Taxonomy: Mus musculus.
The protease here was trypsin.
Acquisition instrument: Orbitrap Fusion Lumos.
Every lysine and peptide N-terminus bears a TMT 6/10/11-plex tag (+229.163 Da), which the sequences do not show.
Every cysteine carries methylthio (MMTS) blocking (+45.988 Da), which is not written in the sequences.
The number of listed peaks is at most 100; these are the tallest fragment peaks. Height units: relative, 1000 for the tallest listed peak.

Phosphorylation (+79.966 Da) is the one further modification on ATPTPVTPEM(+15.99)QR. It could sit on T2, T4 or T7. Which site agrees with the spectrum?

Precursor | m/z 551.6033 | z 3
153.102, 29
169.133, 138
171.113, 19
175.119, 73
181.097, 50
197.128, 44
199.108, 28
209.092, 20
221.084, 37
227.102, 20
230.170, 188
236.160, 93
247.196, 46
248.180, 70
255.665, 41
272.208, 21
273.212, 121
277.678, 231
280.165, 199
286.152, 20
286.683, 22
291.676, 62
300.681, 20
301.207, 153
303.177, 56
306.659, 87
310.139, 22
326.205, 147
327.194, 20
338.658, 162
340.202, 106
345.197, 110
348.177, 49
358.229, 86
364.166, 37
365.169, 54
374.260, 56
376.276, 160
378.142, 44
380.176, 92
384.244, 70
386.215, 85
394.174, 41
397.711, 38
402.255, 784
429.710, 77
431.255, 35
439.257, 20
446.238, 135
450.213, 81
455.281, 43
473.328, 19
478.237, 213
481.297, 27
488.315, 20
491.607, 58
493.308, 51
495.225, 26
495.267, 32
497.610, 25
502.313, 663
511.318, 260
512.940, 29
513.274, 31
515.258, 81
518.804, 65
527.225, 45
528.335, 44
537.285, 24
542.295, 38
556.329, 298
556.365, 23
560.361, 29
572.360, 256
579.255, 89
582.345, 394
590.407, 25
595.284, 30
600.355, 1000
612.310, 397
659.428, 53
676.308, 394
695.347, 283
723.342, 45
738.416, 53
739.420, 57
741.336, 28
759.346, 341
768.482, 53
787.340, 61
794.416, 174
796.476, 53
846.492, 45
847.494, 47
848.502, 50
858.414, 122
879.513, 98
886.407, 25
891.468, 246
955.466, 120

Placement on T7 fits y8++ at 527.225, b4 at 600.355 and b6 at 796.476; placement on T4 does not. Fits T7, not T2: b2 at 402.255, b4 at 600.355 and b6 at 796.476. T7 is the modified position, so the peptide reads ATPTPVT(+79.97)PEM(+15.99)QR.

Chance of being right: 0.99
Fragment annotation: 175.119 y1 +R; 303.177 y2 +Q; 450.213 y3 +M(+15.99); 579.255 y4 +E; 676.308 y5 +P; 338.658 y5++; 527.225 y8++ +PVT(+79.97); 301.207 b1 +A; 402.255 b2 +T; 600.355 b4 +PT; 796.476 b6 +PV; 286.152 y2-NH3; 386.215 y3-CH4SO; 515.258 y4-CH4SO; 612.310 y5-CH4SO; 306.659 y5-CH4SO++; 759.346 y6-H3PO4; 380.176 y6-H3PO4++; 858.414 y7-H3PO4; 429.710 y7-H3PO4++; 955.466 y8-H3PO4; 478.237 y8-H3PO4++; 495.225 y8-CH4SO++; 384.244 b2-H2O; 481.297 b3-H2O; 582.345 b4-H2O; 879.513 b7-H3PO4; 273.212 a1; 374.260 a2; 572.360 a4; 768.482 a6; 169.133 int PV-CO; 171.113 int TP-CO; 181.097 int TP-H2O; 197.128 int PV; 199.108 int TP; 209.092 int PE-H2O; 227.102 int PE; 378.142 int PVT(+79.97); 230.170 tag ion